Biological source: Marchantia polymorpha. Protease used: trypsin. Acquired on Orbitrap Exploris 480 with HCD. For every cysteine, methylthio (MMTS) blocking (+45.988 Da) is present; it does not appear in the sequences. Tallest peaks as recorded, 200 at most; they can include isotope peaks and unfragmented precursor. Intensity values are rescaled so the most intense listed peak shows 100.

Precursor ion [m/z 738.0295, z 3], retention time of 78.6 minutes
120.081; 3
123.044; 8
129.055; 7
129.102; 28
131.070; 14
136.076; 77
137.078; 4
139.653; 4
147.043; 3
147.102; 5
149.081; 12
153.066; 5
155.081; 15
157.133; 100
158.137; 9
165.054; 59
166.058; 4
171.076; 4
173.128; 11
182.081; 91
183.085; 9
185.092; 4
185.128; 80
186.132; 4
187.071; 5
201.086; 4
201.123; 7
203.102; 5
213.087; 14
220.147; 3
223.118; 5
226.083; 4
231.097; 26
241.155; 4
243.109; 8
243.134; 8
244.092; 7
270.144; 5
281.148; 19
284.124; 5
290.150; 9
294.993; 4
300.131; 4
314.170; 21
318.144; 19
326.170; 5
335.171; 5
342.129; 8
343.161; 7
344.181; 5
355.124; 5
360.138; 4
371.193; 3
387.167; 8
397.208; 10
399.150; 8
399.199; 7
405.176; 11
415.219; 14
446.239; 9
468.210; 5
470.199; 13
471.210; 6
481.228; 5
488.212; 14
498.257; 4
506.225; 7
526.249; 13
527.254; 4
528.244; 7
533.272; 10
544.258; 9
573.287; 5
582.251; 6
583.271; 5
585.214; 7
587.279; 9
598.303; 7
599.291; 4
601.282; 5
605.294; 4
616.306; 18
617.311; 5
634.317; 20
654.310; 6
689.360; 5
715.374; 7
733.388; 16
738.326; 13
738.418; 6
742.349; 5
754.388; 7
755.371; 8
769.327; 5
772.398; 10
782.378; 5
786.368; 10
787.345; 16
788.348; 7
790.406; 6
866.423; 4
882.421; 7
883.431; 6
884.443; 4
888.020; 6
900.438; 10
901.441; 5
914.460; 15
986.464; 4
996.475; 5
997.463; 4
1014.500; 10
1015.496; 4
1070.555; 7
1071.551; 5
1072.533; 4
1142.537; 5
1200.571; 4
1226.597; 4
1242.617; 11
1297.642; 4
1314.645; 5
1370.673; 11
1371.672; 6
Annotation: y1 +Y 182.081 | y2 +V 281.148 | y7 786.368 | y8 +K 914.460 | y10 +GV 1070.555 | b2 +AL 185.128 | b3 +E 314.170 | b4 +T 415.219 | b5 +E 544.258 | b6 +G 601.282 | b8 +AD 787.345 | b9 +L 900.438 | b11 +NQ 1142.537 | y9-H2O++ 498.257 | b4-H2O 397.208 | b5-H2O 526.249 | b6-H2O 583.271 | b7-H2O 654.310 | b8-H2O 769.327 | b9-H2O 882.421 | b10-H2O 996.475 | b16-NH3++ 782.378 | a2 157.133 | a6 573.287 | internal PG 155.081 | internal TV-CO 173.128 | internal EG 187.071 | internal TV 201.123 | internal ET-CO 203.102 | internal ET-H2O 213.087 | internal ET 231.097 | internal NQ 243.109 | internal LE 243.134 | internal GAD 244.092 | internal NQG 300.131 | internal PGY 318.144 | internal LET-H2O 326.170 | internal ETE-H2O 342.129 | internal DLN 343.161 | internal LET 344.181 | internal ETE 360.138 | internal NQGV 399.199 | internal PGYS 405.176 | internal KPGY 446.239 | internal PGYST 506.225 | internal PGYSTV 605.294 | imm(Y) 136.076 | imm(Y) M+1 137.078 | a2 M+1 158.137 | y1 M+1 183.085 | b2 M+1 186.132 | b5-H2O M+1 527.254 | b8 M+1 788.348 | b9-H2O M+1 883.431 | b9 M+1 901.441 | y10 M+1 1071.551
Peptide matches:
- ALETEGADLNQGVKPGYSTVY (99%)
Monoisotopic mass: 2211.0695 Da; Error: -1.3 ppm; Cleavages seen: 12 of 20; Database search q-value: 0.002; Protein's organism: Marchantia polymorpha; Measured neutral mass: 2211.067 Da; Residues the ladder does not order: A1-L2, A7-D8, N10-Q11, G12-V13, P15-T19